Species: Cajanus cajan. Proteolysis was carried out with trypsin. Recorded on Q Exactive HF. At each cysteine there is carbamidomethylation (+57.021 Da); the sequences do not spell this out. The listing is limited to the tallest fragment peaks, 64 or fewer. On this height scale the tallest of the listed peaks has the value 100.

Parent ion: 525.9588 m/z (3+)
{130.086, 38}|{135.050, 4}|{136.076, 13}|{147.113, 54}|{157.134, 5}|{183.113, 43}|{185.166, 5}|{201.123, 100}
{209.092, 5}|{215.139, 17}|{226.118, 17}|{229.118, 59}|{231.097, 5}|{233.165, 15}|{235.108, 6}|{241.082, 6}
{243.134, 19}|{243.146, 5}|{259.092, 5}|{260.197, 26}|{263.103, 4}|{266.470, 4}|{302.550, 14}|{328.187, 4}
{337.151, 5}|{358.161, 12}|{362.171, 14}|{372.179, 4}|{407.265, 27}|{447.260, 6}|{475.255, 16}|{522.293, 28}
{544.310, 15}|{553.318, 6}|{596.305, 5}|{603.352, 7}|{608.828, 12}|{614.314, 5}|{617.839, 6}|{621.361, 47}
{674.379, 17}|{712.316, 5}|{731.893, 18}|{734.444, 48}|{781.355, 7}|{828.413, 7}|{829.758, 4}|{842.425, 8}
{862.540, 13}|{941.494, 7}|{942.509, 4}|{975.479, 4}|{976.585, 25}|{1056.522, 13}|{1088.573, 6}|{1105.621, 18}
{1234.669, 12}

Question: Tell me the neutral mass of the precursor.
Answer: 1574.855 Da, the result of (m/z minus 1.00728) times 3.

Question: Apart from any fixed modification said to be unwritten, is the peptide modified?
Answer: No, nothing to report.

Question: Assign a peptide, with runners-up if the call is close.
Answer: LDLEENKIVDFIK, near certain

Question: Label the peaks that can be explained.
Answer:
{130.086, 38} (y1-NH3)|{135.050, 4} (n/a)|{136.076, 13} (n/a)|{147.113, 54} (y1)|{157.134, 5} (n/a)|{183.113, 43} (n/a)|{185.166, 5} (n/a)|{201.123, 100} (a2)
{209.092, 5} (n/a)|{215.139, 17} (LE-CO internal)|{226.118, 17} (n/a)|{229.118, 59} (b2)|{231.097, 5} (EE-CO internal)|{233.165, 15} (n/a)|{235.108, 6} (DF-CO internal)|{241.082, 6} (EE-H2O internal)
{243.134, 19} (LE internal)|{243.146, 5} (NK internal)|{259.092, 5} (EE internal)|{260.197, 26} (y2)|{263.103, 4} (DF internal)|{266.470, 4} (n/a)|{302.550, 14} (n/a)|{328.187, 4} (IVD internal)
{337.151, 5} (n/a)|{358.161, 12} (DLE internal)|{362.171, 14} (VDF internal)|{372.179, 4} (LEE internal)|{407.265, 27} (y3)|{447.260, 6} (n/a)|{475.255, 16} (IVDF internal)|{522.293, 28} (y4)
{544.310, 15} (y9-H2O^2)|{553.318, 6} (y9^2)|{596.305, 5} (n/a)|{603.352, 7} (y5-H2O)|{608.828, 12} (y10-H2O^2)|{614.314, 5} (n/a)|{617.839, 6} (y10^2)|{621.361, 47} (y5)
{674.379, 17} (y11^2)|{712.316, 5} (n/a)|{731.893, 18} (y12^2)|{734.444, 48} (y6)|{781.355, 7} (n/a)|{828.413, 7} (n/a)|{829.758, 4} (n/a)|{842.425, 8} (b7)
{862.540, 13} (y7)|{941.494, 7} (n/a)|{942.509, 4} (n/a)|{975.479, 4} (n/a)|{976.585, 25} (y8)|{1056.522, 13} (n/a)|{1088.573, 6} (n/a)|{1105.621, 18} (y9)
{1234.669, 12} (y10)

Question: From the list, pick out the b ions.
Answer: b2 and b7.

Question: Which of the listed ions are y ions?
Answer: y1, y2, y3, y4, y5, y6, y7, y8, y9, y10, y11 and y12.